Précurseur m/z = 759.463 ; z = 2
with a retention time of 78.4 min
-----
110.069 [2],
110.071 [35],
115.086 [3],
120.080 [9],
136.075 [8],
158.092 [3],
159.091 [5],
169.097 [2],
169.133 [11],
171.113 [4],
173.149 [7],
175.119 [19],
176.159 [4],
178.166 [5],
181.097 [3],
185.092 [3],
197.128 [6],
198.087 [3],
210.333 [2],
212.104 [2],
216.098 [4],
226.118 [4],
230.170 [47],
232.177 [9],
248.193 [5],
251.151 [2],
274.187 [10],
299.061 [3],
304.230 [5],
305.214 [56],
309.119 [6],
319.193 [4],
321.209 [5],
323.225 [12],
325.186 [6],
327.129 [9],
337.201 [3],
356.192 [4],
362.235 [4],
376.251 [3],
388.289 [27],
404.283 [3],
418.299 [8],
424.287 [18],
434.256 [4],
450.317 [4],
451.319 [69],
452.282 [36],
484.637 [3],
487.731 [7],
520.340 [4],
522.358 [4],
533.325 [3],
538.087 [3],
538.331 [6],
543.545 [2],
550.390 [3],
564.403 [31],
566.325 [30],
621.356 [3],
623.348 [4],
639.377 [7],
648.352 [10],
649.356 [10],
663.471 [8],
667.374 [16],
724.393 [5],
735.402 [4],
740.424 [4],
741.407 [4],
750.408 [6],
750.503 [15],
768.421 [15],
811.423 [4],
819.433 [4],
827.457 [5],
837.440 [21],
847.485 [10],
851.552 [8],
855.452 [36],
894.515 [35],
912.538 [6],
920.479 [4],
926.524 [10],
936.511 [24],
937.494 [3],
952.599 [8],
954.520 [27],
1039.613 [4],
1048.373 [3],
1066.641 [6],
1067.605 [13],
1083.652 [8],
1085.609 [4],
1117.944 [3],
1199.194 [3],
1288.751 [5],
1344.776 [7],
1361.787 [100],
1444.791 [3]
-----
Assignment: [TMTpro]-FNTTSVIK[TMTpro]
Confidence in the match: very strong
PTMs: a TMTpro tag on the N-terminus and a TMTpro tag on K8
Elemental formula: C57[13C]14H118N12[15N]4O19
Cleavages seen: 7 of 7
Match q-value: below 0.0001
From protein: 116 kDa U5 small nuclear ribonucleoprotein component (Eftud2, O08810)
Residues: 581-588
Organism: Mus musculus
Observed mass: 1516.911 Da
Identified fragments: y1 451.319; tag ion 305.214; b5 855.452; b1 452.282; y2 564.403; b2 566.325; b6 954.520; b6-18 936.511; b5-18 837.440; a1 424.287; b3 667.374; y4 750.503; b4 768.421; b7 1067.605; b3-18 649.356; a6 926.524; imm. F 120.080; y3 663.471; y6 952.599; y5 851.552; a3 639.377; y7 1066.641; b4-18 750.408; a2 538.331; a5 827.457; a7 1039.613; a4 740.424; b6-17 937.494

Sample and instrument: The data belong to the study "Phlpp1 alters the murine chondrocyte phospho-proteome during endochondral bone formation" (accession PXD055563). Source organism: Mus musculus. Recorded for this sample: material: chondrocytes; extract: total protein (unenriched); fraction: 05. The digest was prepared with trypsin. Source instrument: Orbitrap Fusion Lumos.